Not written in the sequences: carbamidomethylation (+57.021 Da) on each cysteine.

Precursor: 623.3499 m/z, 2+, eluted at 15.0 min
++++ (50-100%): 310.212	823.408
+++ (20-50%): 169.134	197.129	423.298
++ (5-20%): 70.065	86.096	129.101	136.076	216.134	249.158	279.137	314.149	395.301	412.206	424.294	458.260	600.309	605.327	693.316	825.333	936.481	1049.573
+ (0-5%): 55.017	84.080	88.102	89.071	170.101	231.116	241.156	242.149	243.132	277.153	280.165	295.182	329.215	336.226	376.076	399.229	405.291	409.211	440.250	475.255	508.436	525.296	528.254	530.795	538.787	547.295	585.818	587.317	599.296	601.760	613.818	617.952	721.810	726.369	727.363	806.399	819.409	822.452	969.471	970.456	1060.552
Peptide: PVLIPPTEHSR
Estimated probability: 90%
Molecular formula: C56H92N16O16
Mass error: -2.0 ppm
Taxon: Equus caballus
Neutral mass: 1244.685 Da
What each peak is: 70.065 = P immonium, 86.096 = L/I immonium, 169.134 = a2+, 197.129 = b2+, 310.212 = b3+, 395.301 = a4+, 405.291 = b4-H2O+, 412.206 = y7++, 423.298 = b4+, 525.296 = y9++, 528.254 = y4+, 823.408 = y7+, 936.481 = y8+, 1049.573 = y9+

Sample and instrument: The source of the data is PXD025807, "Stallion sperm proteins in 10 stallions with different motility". Derived from Equus caballus. Experimental condition: material: spermatozoa; method: reversed-phase UHPLC, positive ESI, Q-TOF, auto MS/MS, label-free. Proteolysis: trypsin. The peptide ions were fragmented by CID.